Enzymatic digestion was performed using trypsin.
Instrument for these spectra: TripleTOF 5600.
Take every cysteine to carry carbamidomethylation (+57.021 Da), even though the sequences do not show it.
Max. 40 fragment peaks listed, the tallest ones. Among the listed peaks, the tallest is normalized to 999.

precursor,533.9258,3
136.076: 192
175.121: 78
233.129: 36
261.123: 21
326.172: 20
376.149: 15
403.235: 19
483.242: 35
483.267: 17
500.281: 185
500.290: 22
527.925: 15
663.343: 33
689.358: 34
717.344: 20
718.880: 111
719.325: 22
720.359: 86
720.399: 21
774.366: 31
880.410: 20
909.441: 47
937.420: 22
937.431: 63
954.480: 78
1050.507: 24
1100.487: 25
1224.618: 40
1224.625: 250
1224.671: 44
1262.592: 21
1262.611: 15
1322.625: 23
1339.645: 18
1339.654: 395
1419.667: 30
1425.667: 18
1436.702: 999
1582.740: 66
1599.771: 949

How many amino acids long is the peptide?
Its length is 13 residues.

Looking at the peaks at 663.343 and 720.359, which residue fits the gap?
For a gap of 57.016, the match is glycine (G), with residue mass 57.021.

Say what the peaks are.
y1 (175.12), y3 (403.24), y4 (500.28), y5 (663.34), y6 (720.36), y8 (954.48), y10 (1224.63), y11 (1339.65), y12 (1436.70), b2 (261.12), b3 (376.15), b7 (880.41), b8 (937.43), b9 (1100.49), b12 (1425.67), y11-NH3 (1322.63), y12-NH3 (1419.67), a2 (233.13), parent-H2O^3 (527.93), parent (1599.77), PLD internal (326.17), PDNRPH internal (717.34), imm. Y (136.08)

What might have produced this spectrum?
- YPDNRPHGYPLDR	high

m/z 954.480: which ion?
Peak at m/z 954.480, assigned y8: the last 8 residues (PHGYPLDR), charge 1+.